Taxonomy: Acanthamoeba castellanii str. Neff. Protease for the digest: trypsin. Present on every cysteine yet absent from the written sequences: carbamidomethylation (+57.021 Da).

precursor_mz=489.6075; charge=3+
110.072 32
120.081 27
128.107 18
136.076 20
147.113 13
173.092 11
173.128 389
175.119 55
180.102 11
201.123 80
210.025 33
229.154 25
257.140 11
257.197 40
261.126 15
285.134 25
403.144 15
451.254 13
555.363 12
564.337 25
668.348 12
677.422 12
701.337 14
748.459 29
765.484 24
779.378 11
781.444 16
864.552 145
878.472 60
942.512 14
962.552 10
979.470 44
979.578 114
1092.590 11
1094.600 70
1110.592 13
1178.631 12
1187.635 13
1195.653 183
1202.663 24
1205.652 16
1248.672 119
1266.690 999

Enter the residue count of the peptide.
13 residues long.

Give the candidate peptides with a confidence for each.
SIATDDVAILHRR (firm, 99%)

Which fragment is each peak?
- imm H, 110.072
- int(AT), 173.092
- a2+, 173.128
- y1+, 175.119
- b2+, 201.123
- int(ATDD), 403.144
- y3-NH3+, 451.254
- y4-NH3+, 564.337
- y5-NH3+, 677.422
- y6-NH3+, 748.459
- y6+, 765.484
- y7+, 864.552
- y8-NH3+, 962.552
- y8+, 979.578
- y9+, 1094.600
- y10-NH3+, 1178.631
- y10+, 1195.653
- y11-H2O+, 1248.672
- y11+, 1266.690

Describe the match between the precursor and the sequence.
The calculated value is m/z 489.6073, and the resulting error is +0.4 ppm.